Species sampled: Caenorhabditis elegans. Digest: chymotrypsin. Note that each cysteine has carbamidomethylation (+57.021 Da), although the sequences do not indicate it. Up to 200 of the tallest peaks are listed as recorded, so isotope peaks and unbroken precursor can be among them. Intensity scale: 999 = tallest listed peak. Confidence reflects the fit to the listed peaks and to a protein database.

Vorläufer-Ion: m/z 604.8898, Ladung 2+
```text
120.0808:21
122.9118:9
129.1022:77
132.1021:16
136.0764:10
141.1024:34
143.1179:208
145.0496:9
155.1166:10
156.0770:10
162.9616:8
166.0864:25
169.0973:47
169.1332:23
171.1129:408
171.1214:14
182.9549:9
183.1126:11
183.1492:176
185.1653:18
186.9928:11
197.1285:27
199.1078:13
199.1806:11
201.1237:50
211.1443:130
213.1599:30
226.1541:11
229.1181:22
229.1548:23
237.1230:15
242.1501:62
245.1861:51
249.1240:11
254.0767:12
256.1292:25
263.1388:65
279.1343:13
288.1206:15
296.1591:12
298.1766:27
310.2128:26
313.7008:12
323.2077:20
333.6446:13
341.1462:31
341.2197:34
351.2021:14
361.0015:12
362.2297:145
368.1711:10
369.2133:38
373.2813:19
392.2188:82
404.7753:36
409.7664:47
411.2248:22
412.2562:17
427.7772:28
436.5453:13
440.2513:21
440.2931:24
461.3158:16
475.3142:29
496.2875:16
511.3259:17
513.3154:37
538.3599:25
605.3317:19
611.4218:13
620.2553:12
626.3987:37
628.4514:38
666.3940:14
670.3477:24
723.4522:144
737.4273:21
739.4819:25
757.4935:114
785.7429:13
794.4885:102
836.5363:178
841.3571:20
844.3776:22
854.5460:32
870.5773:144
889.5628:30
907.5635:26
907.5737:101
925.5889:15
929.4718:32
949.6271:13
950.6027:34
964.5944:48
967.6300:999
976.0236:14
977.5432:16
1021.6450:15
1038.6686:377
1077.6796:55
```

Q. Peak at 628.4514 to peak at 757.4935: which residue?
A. A residue mass of 129.0426, that of glutamate (E), matches the observed gap of 129.0421.

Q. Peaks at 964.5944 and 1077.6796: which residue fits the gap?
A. Observed difference: 113.0852. Matching residue: leucine or isoleucine (L/I). Residue mass: 113.0841.

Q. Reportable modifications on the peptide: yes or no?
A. None.

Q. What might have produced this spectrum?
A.
#1 AVAPIERVKLL, probability 0.99

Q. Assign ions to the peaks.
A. {"132.1021": "y1", "141.1024": "internal AP-CO", "143.1179": "a2", "169.0973": "internal AP", "171.1129": "b2", "183.1492": "internal PI-CO", "211.1443": "internal PI", "242.1501": "b3", "245.1861": "y2", "373.2813": "y3", "411.2248": "internal APIE", "475.3142": "y8-H2O 2+", "496.2875": "internal PIER", "511.3259": "y9-NH3 2+", "513.3154": "internal ERVK", "611.4218": "y5-NH3", "628.4514": "y5", "723.4522": "internal PIERVK", "737.4273": "b7", "739.4819": "y6-H2O", "757.4935": "y6", "870.5773": "y7", "949.6271": "y8-H2O", "950.6027": "y8-NH3", "964.5944": "b9", "967.6300": "y8", "1021.6450": "y9-NH3", "1038.6686": "y9", "1077.6796": "b10"}